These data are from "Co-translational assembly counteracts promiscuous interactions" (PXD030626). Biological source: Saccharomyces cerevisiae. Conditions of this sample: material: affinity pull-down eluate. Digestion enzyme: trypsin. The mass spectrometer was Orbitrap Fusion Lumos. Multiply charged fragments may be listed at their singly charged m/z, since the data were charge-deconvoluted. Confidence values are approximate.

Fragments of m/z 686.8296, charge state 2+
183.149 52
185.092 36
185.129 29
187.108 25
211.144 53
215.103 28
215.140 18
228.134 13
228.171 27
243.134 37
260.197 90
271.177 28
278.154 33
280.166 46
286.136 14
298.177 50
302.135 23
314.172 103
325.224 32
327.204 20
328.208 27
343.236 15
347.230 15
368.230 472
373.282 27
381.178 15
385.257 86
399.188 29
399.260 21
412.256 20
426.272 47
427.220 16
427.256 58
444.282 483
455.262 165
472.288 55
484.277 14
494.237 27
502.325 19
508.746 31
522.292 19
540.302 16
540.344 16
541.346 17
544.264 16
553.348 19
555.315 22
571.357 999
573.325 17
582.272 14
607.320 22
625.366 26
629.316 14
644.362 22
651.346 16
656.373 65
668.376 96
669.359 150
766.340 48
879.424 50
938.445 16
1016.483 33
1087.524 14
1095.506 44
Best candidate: N[Deamidated]GIAHLTASNDMK
Reliability: fair, 70%
Also possible: n/a
Precursor neutral mass: 1371.645 Da
What each peak is:
278.15 y(2)
766.34 y(7)
879.42 y(8)
1016.48 y(9)
508.75 y(9)^2
1087.52 y(10)
544.26 y(10)^2
629.32 y(12)^2
286.14 b(3)
494.24 b(5)
607.32 b(6)
1095.51 b(11)